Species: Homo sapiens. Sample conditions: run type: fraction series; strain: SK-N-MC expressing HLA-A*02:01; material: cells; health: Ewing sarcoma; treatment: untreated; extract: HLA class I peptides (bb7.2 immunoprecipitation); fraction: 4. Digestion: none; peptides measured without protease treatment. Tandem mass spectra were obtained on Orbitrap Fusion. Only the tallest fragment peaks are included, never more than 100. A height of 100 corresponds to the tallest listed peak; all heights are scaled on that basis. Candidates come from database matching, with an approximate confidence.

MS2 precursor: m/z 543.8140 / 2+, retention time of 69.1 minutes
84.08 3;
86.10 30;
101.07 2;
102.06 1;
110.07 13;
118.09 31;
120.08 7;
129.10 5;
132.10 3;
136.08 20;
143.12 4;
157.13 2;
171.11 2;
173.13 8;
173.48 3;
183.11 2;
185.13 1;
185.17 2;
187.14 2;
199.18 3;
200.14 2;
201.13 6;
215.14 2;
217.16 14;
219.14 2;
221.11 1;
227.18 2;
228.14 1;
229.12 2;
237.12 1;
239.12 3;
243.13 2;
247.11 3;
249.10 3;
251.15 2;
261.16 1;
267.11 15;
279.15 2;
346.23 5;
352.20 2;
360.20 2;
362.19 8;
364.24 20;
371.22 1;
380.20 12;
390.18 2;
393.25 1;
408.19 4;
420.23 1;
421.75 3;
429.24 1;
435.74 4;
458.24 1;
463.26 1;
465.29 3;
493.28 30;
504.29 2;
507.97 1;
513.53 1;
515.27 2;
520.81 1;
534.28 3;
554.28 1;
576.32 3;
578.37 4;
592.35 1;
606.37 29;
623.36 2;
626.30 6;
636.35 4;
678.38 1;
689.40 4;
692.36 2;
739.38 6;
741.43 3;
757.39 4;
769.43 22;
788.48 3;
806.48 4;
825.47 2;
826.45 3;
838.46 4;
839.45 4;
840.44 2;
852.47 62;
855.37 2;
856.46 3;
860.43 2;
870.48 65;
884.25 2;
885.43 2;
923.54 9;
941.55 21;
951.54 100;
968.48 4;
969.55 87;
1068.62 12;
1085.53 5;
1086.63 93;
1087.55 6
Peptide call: LLHTIYEVV, probability 99%
Modified residues: none
Mass error: +1.2 ppm
Backbone bonds with an ion: 7 of 8
Protein: Protein naked cuticle homolog 1 (NKD1, Q969G9)
Taxon: Homo sapiens
Order not fixed by the main ion series: none
Explained peaks: 951.54: b_8-18 | 1086.63: precursor | 969.55: b_8 | 870.48: b_7 | 852.47: b_7-18 | 118.09: y_1 | 86.10: Imm-L/I | 941.55: a_8 | 136.08: Imm-Y | 364.24: b_3 | 217.16: y_2 | 110.07: Imm-H | 201.13: EV-28 internal | 346.23: b_3-18 | 578.37: b_5 | 435.74: b_7(2+) | 199.18: a_2 | 239.12: HT internal | 465.29: b_4 | 741.43: b_6 | 251.15: LH internal | 227.18: b_2 | 229.12: EV internal | 187.14: TI-28 internal | 215.14: TI internal | 515.27: HTIY internal | 352.20: LHT internal | 102.06: Imm-E | 221.11: HT-18 internal | 371.22: b_6(2+)